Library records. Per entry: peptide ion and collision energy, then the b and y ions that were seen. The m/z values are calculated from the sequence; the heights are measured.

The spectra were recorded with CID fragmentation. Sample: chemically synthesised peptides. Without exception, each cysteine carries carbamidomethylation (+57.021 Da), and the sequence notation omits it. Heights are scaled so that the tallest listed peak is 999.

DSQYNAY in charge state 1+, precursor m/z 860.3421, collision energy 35
331.125;40 = b3
367.161;10 = y3
494.188;100 = b4
530.225;70 = y4
608.231;170 = b5
658.283;30 = y5
679.268;999 = b6

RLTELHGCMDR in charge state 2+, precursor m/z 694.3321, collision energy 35
270.192;12 = b2
290.146;50 = y2
307.187;25 = b5^2
371.240;50 = b3
388.152;25 = y6^2
404.227;25 = b7^2
421.186;12 = y3
484.243;75 = b8^2
500.283;275 = b4
509.216;12 = y8^2
549.763;37 = b9^2
559.740;100 = y9^2
581.217;75 = y4
607.276;350 = b10^2
613.367;112 = b5
616.282;75 = y10^2
638.238;225 = y5
750.426;175 = b6
775.297;137 = y6
807.447;37 = b7
888.381;275 = y7
967.478;50 = b8
1017.424;125 = y8
1098.518;37 = b9
1118.472;75 = y9
1213.545;999 = b10
1231.556;250 = y10

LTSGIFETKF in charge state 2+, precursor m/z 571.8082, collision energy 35
166.086;122 = y1
215.139;231 = b2
294.181;171 = y2
359.193;158 = b4
392.716;24 = y6^2
395.229;219 = y3
464.742;73 = y8^2
472.277;573 = b5
489.269;280 = b9^2
515.266;37 = y9^2
524.271;134 = y4
619.345;171 = b6
671.340;621 = y5
748.388;134 = b7
784.424;61 = y6
841.445;134 = y7
849.435;268 = b8
928.477;999 = y8
977.530;695 = b9
1029.525;73 = y9

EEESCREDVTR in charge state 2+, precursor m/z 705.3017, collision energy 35
259.092;40 = b2
276.167;30 = y2
375.235;999 = y3
468.222;20 = y7^2
490.262;240 = y4
511.738;789 = y8^2
567.722;240 = b9^2
576.259;679 = y9^2
618.246;40 = b10^2
619.305;150 = y5
635.198;30 = b5
640.780;939 = y10^2
775.406;20 = y6
791.299;70 = b6
920.341;140 = b7
1035.368;849 = b8
1134.437;140 = b9
1235.484;100 = b10

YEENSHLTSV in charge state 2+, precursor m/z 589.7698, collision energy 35
205.118;380 = y2
293.113;549 = b2
306.166;90 = y3
419.250;50 = y4
422.156;120 = b3
437.190;30 = b7^2
443.717;40 = y8^2
487.714;130 = b8^2
508.238;80 = y9^2
531.230;490 = b9^2
536.199;70 = b4
556.309;110 = y5
623.231;50 = b5
643.341;130 = y6
757.384;260 = y7
760.290;100 = b6
873.374;270 = b7
886.427;999 = y8
974.421;859 = b8
1015.469;80 = y9
1061.453;90 = b9

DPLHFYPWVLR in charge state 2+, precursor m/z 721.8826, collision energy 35
326.171;10 = b3
435.711;20 = b7^2
463.230;60 = b4
559.301;480 = y8^2
610.298;90 = b5
615.843;90 = y9^2
664.369;999 = y10^2
670.404;150 = y5
773.362;60 = b6
833.467;230 = y6
980.535;330 = y7
1117.594;80 = y8
1268.646;10 = b10

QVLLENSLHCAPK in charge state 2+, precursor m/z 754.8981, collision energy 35
228.134;50 = b2
244.166;200 = y2
315.203;175 = y3
341.218;200 = b3
363.192;50 = y6^2
406.708;50 = y7^2
454.302;75 = b4
463.729;25 = y8^2
475.233;475 = y4
517.785;50 = b9^2
528.251;100 = y9^2
583.345;125 = b5
584.793;200 = y10^2
597.800;25 = b10^2
612.292;575 = y5
633.319;425 = b11^2
641.335;999 = y11^2
681.845;150 = b12^2
690.869;50 = y12^2
697.388;125 = b6
725.376;724 = y6
784.420;75 = b7
812.408;375 = y7
897.504;50 = b8
926.451;799 = y8
1034.563;275 = b9
1055.494;849 = y9
1168.578;475 = y10
1194.594;175 = b10
1265.631;425 = b11
1281.662;400 = y11
1362.683;50 = b12
1380.730;25 = y12

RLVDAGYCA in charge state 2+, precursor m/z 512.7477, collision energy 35
250.086;260 = y2
369.261;60 = b3
388.208;120 = b7^2
413.149;40 = y3
468.224;999 = b8^2
470.170;50 = y4
484.288;40 = b4
541.208;30 = y5
555.325;50 = b5
612.346;50 = b6
656.234;50 = y6
775.410;470 = b7
935.440;20 = b8

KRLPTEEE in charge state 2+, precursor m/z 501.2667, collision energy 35
148.060;28 = y1
277.103;84 = y2
285.203;84 = b2
298.698;42 = b5^2
363.219;169 = b6^2
398.287;310 = b3
406.146;98 = y3
427.740;999 = b7^2
437.219;520 = y7^2
495.340;169 = b4
507.193;14 = y4
596.388;42 = b5
604.246;183 = y5
717.330;98 = y6
725.430;577 = b6
854.473;520 = b7
873.431;84 = y7

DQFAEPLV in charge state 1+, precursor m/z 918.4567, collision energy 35
328.223;150 = y3
391.161;80 = b3
457.266;100 = y4
462.198;90 = b4
528.303;40 = y5
591.241;999 = b5
675.371;70 = y6
688.294;70 = b6
801.378;679 = b7
803.430;30 = y7